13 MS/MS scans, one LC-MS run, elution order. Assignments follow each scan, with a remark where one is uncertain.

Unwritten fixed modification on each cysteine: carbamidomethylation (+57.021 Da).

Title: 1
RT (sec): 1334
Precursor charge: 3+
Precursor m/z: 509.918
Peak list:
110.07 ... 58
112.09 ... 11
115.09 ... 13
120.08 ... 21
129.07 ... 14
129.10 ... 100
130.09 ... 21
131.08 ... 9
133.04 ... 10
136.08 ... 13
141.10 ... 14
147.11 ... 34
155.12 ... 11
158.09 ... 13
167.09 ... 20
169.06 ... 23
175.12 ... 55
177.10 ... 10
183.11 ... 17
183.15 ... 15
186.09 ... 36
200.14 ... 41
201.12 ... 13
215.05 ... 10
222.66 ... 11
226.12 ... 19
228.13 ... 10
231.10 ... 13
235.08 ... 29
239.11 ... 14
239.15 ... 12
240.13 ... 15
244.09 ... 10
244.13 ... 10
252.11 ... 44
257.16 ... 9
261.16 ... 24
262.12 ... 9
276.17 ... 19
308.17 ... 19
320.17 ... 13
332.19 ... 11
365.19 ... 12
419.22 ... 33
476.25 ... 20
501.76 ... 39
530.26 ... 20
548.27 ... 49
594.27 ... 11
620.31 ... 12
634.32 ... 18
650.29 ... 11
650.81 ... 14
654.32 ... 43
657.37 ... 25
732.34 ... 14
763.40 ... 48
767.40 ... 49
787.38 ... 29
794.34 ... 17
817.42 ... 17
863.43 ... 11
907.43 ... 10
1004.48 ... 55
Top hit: unknown

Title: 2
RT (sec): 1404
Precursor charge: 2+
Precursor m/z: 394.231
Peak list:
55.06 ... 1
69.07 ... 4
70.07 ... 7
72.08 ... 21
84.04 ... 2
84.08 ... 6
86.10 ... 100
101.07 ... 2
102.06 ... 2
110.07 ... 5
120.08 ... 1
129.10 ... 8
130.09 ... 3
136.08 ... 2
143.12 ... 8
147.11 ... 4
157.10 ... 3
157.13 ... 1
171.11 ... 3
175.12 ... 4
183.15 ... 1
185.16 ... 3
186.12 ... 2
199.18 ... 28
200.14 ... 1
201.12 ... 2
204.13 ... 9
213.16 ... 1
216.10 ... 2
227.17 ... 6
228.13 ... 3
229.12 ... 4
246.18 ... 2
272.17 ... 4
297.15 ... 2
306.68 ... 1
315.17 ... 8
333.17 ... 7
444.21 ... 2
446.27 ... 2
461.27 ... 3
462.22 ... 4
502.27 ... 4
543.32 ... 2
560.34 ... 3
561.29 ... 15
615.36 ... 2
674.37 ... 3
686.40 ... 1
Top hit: IIVEEGK (prob. 0.98)
Modifications: none
Calculated mass: 786.4487 Da
Matched peaks:
y1 147.11
y2 204.13
y3 333.17
y4 462.22
y5 561.29
y6 674.37
b2 227.17
y1-H2O 129.10
y1-NH3 130.09
y2-H2O 186.12
y3-H2O 315.17
y4-H2O 444.21
a2 199.18
internal IV-CO 185.16
internal VE-CO 201.12
internal IV 213.16
internal VE 229.12
immonium V 72.08
immonium E-H2O 84.04
immonium K-NH3 84.08
immonium L/I 86.10
immonium E 102.06

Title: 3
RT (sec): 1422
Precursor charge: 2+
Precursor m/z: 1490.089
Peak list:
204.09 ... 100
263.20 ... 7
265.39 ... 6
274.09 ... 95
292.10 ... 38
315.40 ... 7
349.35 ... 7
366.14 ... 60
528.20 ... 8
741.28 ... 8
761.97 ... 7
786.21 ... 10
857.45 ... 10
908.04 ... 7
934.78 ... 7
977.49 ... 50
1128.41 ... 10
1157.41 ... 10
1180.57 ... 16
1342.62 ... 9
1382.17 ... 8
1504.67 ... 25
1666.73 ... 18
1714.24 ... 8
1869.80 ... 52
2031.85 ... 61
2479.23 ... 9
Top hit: unidentified

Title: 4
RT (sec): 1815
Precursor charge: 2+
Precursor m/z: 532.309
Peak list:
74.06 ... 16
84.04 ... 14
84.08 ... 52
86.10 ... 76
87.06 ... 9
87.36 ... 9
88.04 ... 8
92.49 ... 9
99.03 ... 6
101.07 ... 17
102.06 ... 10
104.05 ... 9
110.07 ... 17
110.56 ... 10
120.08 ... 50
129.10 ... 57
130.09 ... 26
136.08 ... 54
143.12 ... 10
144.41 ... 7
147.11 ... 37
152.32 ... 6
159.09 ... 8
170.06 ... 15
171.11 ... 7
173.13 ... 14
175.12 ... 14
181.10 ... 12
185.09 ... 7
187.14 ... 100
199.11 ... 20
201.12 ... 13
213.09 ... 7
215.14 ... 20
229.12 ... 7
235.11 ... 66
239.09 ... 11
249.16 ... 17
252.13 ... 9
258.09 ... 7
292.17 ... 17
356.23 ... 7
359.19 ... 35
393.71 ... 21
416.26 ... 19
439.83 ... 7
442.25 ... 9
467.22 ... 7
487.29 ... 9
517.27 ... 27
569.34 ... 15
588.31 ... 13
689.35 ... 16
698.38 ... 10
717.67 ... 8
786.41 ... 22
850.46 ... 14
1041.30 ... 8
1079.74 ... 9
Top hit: no reliable match

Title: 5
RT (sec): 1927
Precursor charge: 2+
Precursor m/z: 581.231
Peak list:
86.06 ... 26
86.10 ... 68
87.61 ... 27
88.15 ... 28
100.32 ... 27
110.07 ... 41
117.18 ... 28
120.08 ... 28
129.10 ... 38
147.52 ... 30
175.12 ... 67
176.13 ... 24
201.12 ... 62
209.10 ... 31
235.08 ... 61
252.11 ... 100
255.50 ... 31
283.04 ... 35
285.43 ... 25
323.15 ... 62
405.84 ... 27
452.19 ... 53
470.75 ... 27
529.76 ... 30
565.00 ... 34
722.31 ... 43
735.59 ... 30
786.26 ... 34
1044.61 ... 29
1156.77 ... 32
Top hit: none found

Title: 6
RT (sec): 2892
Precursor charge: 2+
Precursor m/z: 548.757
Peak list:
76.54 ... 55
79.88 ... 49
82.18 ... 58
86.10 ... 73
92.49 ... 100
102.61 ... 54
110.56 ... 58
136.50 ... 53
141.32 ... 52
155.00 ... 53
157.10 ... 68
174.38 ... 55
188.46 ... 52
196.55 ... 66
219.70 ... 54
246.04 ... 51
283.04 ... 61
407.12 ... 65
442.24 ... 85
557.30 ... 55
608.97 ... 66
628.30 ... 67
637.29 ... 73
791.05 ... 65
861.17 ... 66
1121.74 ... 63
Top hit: unidentified

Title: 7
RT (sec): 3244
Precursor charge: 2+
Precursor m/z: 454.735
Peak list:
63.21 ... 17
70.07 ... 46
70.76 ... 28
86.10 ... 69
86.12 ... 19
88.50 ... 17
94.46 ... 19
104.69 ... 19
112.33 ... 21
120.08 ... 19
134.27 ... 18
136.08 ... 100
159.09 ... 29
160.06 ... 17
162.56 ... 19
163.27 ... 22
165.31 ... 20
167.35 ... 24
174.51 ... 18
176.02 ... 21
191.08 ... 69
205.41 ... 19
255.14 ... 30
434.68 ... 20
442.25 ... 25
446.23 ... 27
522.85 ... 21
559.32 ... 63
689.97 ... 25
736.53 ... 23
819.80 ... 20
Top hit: YWISSPR (prob. 0.55)
Matched peaks:
y4 446.23
y5 559.32
y2-NH3 255.14
immonium P 70.07
immonium L/I 86.10
immonium Y 136.08
immonium W 159.09

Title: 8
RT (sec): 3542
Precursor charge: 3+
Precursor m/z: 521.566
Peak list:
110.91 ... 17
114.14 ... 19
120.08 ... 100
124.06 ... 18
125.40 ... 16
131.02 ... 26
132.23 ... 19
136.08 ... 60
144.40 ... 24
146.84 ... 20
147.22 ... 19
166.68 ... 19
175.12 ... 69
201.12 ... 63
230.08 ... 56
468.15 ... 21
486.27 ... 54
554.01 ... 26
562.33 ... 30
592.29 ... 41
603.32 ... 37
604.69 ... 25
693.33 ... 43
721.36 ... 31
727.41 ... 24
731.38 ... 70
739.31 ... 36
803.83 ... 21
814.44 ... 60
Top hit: TDWHQAMTGMTQR (prob. 0.90)
Modifications: none
Calculated mass: 1561.6766 Da
Matched peaks:
y1 175.12
y5 592.29
y6 693.33
b6 739.31

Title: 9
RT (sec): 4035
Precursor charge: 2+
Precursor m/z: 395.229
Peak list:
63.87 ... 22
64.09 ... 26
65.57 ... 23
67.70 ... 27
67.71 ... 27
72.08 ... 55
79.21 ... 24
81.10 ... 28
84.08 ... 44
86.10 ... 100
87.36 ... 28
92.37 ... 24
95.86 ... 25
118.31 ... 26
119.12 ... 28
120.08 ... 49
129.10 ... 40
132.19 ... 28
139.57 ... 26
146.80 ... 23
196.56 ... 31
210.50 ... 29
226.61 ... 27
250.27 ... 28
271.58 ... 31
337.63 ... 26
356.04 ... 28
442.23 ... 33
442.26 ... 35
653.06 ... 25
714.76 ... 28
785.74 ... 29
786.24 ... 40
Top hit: unknown

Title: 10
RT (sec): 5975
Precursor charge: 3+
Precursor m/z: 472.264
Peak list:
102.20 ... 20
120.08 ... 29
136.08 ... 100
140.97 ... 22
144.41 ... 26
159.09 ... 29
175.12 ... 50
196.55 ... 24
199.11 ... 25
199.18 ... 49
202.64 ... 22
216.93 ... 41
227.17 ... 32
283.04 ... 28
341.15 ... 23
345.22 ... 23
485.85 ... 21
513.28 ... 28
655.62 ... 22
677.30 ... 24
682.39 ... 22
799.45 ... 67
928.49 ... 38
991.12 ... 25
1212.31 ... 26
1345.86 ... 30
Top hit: LLYPENFHLLR (prob. 0.75)
Matched peaks:
y1 175.12
y6 799.45
y7 928.49
y8 2+ 513.28
b2 227.17
a2 199.18
internal PEN 341.15
immonium F 120.08
immonium Y 136.08

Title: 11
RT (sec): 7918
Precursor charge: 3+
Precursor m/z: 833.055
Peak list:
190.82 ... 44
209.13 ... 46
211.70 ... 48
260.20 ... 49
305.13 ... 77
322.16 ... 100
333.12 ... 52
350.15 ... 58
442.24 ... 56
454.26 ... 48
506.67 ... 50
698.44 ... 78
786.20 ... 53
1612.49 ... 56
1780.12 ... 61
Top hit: WYFGGLASCGAACCTHPLDLIK (prob. 0.60)
Matched peaks:
y2 260.20
y6 698.44
b2 350.15
a2 322.16

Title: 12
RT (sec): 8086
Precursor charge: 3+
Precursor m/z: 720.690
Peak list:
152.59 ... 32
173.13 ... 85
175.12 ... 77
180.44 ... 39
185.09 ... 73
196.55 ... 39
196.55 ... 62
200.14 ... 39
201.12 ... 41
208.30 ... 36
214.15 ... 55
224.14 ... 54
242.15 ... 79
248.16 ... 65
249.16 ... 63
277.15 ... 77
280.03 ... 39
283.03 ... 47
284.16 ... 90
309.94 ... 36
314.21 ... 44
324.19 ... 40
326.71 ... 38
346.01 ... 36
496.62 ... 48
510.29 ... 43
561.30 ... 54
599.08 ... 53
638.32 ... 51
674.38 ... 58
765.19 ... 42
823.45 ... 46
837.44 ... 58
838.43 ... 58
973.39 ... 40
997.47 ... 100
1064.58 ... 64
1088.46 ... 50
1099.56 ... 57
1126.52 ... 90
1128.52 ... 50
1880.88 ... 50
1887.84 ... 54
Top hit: not identified

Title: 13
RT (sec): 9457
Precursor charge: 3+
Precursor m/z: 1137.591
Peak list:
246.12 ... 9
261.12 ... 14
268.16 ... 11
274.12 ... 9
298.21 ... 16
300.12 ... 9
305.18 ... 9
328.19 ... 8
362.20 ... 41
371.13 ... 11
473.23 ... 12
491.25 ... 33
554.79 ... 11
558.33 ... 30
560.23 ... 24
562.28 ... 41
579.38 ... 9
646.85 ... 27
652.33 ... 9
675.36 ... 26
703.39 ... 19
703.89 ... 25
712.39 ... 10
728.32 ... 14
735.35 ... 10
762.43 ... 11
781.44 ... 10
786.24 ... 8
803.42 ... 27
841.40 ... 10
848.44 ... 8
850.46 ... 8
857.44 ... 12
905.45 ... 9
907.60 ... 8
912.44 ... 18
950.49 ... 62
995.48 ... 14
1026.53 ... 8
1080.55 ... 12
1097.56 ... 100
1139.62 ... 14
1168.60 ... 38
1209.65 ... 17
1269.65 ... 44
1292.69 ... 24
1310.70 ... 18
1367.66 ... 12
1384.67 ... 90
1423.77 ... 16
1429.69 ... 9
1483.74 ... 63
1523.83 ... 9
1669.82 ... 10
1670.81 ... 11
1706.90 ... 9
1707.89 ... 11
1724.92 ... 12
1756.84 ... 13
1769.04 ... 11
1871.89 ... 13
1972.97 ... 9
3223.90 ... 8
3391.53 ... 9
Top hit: unidentified

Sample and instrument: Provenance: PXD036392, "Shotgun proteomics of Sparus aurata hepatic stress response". The origin of the sample is Sparus aurata. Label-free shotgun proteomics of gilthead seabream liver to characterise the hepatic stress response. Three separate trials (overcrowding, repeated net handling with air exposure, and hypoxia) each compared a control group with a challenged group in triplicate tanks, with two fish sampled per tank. Experimental condition: material: liver; trial: net handling; time: 45 days. Proteins were proteolysed with trypsin. Which instrument? Q Exactive.